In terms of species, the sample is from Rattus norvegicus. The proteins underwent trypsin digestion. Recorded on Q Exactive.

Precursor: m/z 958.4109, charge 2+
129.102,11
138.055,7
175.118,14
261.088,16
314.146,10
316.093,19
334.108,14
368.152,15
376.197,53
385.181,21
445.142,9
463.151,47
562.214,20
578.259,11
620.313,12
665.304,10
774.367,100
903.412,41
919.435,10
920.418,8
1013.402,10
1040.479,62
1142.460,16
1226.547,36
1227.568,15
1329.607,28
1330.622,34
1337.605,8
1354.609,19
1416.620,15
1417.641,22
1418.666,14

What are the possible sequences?
DSMEVQWHEPVSDGGSR [very high, 99%]

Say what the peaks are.
y1 175.12; y4 376.20; y6 578.26; y8 774.37; y9 903.41; y10 1040.48; y11 1226.55; y12 1354.61; b3 334.11; b4 463.15; b5 562.21; b8 1013.40; b9 1142.46; y12-NH3 1337.61; b3-H2O 316.09; b4-H2O 445.14; int ME 261.09